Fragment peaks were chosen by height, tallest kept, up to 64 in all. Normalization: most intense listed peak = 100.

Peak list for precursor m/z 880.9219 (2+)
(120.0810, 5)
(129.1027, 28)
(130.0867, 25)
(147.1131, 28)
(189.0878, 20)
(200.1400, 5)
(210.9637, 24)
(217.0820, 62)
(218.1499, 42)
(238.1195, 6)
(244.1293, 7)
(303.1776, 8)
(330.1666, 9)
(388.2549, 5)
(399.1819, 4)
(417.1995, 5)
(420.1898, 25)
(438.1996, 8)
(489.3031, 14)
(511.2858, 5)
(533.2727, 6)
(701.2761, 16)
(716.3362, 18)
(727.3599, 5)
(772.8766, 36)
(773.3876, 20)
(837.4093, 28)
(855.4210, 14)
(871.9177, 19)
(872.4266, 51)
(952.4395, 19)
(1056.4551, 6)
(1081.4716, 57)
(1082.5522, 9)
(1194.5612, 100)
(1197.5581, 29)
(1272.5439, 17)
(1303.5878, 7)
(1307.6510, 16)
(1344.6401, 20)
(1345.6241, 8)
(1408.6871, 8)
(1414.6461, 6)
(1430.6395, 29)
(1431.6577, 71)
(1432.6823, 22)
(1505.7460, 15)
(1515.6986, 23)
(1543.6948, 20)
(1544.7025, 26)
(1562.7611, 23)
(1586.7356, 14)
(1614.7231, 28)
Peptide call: SEISFDNIQSETGLAK and a sodium ion in place of a proton (+21.982 Da), position not fixed by the fragments
Estimated probability: 0.90
Competing matches: -
Source protein: Aspartokinase (BruAb1_1850, Q57B20)
Fragment matches:
| m/z | ion |
|---|---|
| 147.1131 | y1 |
| 218.1499 | y2 |
| 388.2549 | y4 |
| 489.3031 | y5 |
| 727.3599 | y7 |
| 855.4210 | y8 |
| 1082.5522 | y10 |
| 1197.5581 | y11 |
| 1344.6401 | y12 |
| 1431.6577 | y13 |
| 716.3362 | y13(2+) |
| 772.8766 | y14(2+) |
| 837.4093 | y15(2+) |
| 217.0820 | b2 |
| 330.1666 | b3 |
| 417.1995 | b4 |
| 1272.5439 | b11 |
| 1543.6948 | b14 |
| 1614.7231 | b15 |
| 129.1027 | y1-H2O |
| 130.0867 | y1-NH3 |
| 200.1400 | y2-H2O |
| 533.2727 | y10-NH3(2+) |
| 1414.6461 | y13-NH3 |
| 399.1819 | b4-H2O |
| 189.0878 | a2 |
| 1515.6986 | a14 |
| 1586.7356 | a15 |
| 871.9177 | precursor-H2O(2+) |
| 120.0810 | immonium F |
| 1544.7025 | b14+i |

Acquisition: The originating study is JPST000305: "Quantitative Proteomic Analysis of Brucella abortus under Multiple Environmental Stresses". Sample from Brucella abortus. Conditions of this sample: strain: 104-M; material: cells. Protein digestion was performed with trypsin. Data were collected on Q Exactive.